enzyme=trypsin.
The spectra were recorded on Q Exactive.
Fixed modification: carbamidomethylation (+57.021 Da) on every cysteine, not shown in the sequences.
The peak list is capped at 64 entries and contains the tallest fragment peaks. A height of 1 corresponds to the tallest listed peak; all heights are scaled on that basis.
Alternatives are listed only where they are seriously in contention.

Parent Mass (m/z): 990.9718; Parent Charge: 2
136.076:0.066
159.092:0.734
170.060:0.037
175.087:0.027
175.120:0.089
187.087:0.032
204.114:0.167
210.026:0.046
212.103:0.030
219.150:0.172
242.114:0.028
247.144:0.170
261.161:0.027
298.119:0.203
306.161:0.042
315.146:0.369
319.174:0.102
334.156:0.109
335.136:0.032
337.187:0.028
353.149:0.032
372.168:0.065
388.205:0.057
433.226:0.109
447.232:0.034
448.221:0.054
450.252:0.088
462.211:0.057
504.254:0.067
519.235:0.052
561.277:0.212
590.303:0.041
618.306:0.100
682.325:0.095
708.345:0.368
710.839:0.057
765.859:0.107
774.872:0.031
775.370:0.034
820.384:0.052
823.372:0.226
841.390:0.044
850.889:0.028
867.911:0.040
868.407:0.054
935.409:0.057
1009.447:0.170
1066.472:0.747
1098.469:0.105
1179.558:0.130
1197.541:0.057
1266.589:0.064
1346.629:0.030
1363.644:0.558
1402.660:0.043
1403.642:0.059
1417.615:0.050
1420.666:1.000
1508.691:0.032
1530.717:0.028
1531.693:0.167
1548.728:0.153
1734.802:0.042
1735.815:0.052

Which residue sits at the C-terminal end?
Arginine (R).

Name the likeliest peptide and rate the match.
VFWQGPSLGWDFGGQGSR
Match probability: 0.99

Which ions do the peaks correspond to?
{"y1": 175.120, "y3": 319.174, "y4": 447.232, "y5": 504.254, "y7": 708.345, "y8": 823.372, "y9": 1009.447, "y10": 1066.472, "y11": 1179.558, "y12": 1266.589, "y13": 1363.644, "y13 2+": 682.325, "y14 2+": 710.839, "y15": 1548.728, "y15 2+": 774.872, "y16": 1734.802, "y16 2+": 867.911, "b2": 247.144, "b3": 433.226, "b5": 618.306, "b12": 1420.666, "y13-NH3": 1346.629, "y15-H2O": 1530.717, "y15-NH3": 1531.693, "y15-H2O 2+": 765.859, "b12-H2O": 1402.660, "b12-NH3": 1403.642, "a2": 219.150, "int. GPS": 242.114, "int. FW-CO": 306.161, "int. WQ": 315.146, "int. FW": 334.156, "int. WQG": 372.168, "int. FWQG": 519.235, "imm W": 159.092, "y15 2+ iso1": 775.370, "y16 2+ iso1": 868.407, "y16 iso1": 1735.815}

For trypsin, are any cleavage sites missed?
Count: 0.

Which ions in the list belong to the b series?
b2, b3, b5 and b12.

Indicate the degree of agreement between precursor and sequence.
The error is +0.6 ppm relative to the theoretical m/z of 990.9712.